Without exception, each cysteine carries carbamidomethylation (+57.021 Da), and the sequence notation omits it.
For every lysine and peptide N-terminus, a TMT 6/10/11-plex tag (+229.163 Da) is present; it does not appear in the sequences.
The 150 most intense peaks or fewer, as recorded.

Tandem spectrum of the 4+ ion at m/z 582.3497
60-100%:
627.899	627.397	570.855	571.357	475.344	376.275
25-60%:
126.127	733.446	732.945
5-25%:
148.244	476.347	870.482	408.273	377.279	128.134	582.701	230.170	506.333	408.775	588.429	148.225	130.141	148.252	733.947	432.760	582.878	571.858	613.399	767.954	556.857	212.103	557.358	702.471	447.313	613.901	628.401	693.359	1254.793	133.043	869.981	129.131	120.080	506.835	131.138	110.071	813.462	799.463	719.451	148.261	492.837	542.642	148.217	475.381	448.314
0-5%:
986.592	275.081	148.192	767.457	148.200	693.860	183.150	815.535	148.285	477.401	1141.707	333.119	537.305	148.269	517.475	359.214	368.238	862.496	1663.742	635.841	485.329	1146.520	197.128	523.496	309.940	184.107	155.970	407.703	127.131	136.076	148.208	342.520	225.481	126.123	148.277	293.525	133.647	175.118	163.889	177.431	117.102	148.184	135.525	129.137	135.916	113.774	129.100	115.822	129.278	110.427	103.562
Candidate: EVKPVELPNCNLVK
Est. probability: 99%
Elemental formula: C96[13C]12H183N22[15N]3O28S
Calculated mass: 2325.3699 Da
Matched intensity: 70%
Cleavages seen: 10 of 13
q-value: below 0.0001
Protein match: Paraoxonase (PON1, A0ABI7WBS0)
Measured neutral mass: 2325.370 Da
Peak identities: 627.899 = b7^2 iso1, 627.397 = b7^2, 570.855 = b6^2, 571.357 = b6^2 iso1, 475.344 = y2, 376.275 = y1, 126.127 = reporter, 733.446 = b9^2 iso1, 732.945 = b9^2, 476.347 = y2 iso1, 408.273 = b3^2, 377.279 = y1 iso1, 128.134 = reporter, 230.170 = intact tag, 506.333 = b5^2, 408.775 = b3^2 iso1, 588.429 = y3, 130.141 = reporter, 733.947 = b9^2 iso2, 571.858 = b6^2 iso2, 212.103 = internal-PN, 702.471 = y4, 628.401 = b7^2 iso2, 133.043 = imm C(cam), 869.981 = b11^2, 129.131 = reporter, 506.835 = b5^2 iso1, 131.138 = reporter, 275.081 = internal-NC, 815.535 = b3, 537.305 = y7^2, 359.214 = b1, 862.496 = y5, 197.128 = internal-PV, 184.107 = internal-PN-CO, 127.131 = reporter, 126.123 = reporter, 129.137 = reporter

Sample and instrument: The sample derives from Felis catus. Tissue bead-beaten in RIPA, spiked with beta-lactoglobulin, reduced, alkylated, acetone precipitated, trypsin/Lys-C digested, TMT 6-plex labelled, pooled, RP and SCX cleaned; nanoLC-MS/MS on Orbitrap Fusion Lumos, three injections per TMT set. Conditions of this sample: material: kidney medulla. Proteolytic enzyme: trypsin. What were the spectra measured on? Orbitrap Fusion Lumos.